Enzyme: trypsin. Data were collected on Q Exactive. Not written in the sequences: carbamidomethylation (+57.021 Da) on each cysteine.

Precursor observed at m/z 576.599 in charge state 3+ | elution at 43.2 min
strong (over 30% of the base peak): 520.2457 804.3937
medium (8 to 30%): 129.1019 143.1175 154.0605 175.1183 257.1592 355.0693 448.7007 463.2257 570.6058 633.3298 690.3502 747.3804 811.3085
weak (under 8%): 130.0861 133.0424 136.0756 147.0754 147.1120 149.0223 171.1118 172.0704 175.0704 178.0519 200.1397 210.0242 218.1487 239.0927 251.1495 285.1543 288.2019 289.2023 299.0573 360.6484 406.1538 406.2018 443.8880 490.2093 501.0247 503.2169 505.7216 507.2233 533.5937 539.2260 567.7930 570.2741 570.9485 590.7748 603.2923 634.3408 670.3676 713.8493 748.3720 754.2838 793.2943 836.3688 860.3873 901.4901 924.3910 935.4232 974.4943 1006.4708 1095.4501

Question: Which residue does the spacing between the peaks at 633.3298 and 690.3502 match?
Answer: Gap 57.0204: glycine (G), residue mass 57.0215.

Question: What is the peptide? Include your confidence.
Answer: SSM[Oxidation]KGSCGIGGGIGGGSSR
How sure: very high

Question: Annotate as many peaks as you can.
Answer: 133.0424 (Imm-C(cam)); 143.1175 (internal GI-CO); 147.0754 (a(2)); 171.1118 (internal GI); 172.0704 (internal GGG); 175.0704 (b(2)); 175.1183 (y(1)); 285.1543 (internal GIGG); 406.1538 (b(8)^2); 406.2018 (y(4)); 463.2257 (y(5)); 503.2169 (y(6)-NH3); 507.2233 (b(5)); 520.2457 (y(6)); 539.2260 (b(12)-H2O^2); 633.3298 (y(7)); 690.3502 (y(8)); 747.3804 (y(9)); 754.2838 (b(7)); 793.2943 (b(8)-H2O); 804.3937 (y(10)); 811.3085 (b(8)); 860.3873 (b(9)-CH4SO); 924.3910 (b(9)); 974.4943 (y(12)); 1095.4501 (b(12))

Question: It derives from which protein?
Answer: Keratin, type I cytoskeletal 14 (KRT14, P02533, Homo sapiens), residues 12 to 30; it is shared, with other genes numbering 1.

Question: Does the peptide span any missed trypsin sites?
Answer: 1 (after K4).

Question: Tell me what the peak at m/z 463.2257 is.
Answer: The ion observed at m/z 463.2257 is y(5). It represents the last 5 residues (GGSSR), charge 1+.